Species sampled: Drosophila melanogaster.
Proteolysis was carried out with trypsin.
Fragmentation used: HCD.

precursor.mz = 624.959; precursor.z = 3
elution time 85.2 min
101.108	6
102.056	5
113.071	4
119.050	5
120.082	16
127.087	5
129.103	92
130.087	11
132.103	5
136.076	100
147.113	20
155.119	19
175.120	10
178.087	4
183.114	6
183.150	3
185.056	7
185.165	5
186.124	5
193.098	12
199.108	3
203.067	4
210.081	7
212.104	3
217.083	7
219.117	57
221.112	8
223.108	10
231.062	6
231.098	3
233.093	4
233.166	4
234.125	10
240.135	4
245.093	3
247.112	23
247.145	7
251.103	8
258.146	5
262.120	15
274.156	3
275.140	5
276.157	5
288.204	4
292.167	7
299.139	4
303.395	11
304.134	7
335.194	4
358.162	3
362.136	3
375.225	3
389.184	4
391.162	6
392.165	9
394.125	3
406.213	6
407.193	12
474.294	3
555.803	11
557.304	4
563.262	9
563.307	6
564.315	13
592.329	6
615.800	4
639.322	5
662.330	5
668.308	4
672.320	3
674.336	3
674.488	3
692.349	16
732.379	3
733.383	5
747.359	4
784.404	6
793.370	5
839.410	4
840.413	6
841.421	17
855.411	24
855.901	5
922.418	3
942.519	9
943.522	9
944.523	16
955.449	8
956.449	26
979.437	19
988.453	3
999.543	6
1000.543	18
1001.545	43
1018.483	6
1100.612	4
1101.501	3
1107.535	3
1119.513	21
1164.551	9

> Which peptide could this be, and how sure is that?
YSESELGKGEMVC(cam)IDR
Confidence in the match: very high

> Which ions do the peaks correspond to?
175.12 (y1), 563.26 (y4), 662.33 (y5), 793.37 (y6), 922.42 (y7), 979.44 (y8), 1107.54 (y9), 1164.55 (y10), 639.32 (y11++), 747.36 (y13++), 251.10 (b2), 233.09 (b2-H2O), 362.14 (b3-H2O), 223.11 (a2), 101.11 (imm. K), 102.06 (imm. E), 136.08 (imm. Y)

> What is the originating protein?
Mitochondrial import inner membrane translocase subunit Tim10 (Tim10, Q9W2D6), residues 45 to 60.